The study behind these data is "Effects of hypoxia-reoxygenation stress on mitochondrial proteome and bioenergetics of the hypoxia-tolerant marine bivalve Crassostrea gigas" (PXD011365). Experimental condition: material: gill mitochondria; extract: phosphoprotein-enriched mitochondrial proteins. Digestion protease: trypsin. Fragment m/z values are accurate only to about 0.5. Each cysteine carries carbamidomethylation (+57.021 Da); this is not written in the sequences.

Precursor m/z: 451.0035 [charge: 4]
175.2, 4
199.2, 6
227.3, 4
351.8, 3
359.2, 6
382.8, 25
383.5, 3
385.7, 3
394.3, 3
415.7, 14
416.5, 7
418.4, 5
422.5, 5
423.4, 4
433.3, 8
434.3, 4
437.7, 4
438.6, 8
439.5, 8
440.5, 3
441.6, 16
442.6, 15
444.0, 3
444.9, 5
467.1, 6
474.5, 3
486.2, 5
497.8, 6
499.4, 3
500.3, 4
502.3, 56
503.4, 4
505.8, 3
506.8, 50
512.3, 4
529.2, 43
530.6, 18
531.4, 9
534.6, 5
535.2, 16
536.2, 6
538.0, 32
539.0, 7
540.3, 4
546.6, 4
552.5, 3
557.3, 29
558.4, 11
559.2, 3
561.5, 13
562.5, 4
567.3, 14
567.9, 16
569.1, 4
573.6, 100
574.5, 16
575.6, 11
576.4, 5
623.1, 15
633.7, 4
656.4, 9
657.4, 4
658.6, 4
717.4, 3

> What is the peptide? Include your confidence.
KLDEAVAAAHLEHLGVK - 0.99

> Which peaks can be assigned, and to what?
y4: 416.5
y9 2+: 502.3
y10 2+: 538.0
y11 2+: 573.6
y11 3+: 382.8
y12 2+: 623.1
y12 3+: 415.7
y13 3+: 439.5
b4: 486.2
b5: 557.3
b6: 656.4
b5 M+1: 558.4
b6 M+1: 657.4

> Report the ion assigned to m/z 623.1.
Ion y12 2+ is the peak at m/z 623.1: the last 12 residues (VAAAHLEHLGVK), charge 2+.

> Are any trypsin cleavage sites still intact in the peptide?
Yes: after K1 (1 in all).

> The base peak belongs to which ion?
At m/z 573.6 the ion is y11 2+, which denotes the last 11 residues (AAAHLEHLGVK), charge 2+.

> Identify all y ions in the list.
y4, y9, y10, y11, y12 and y13.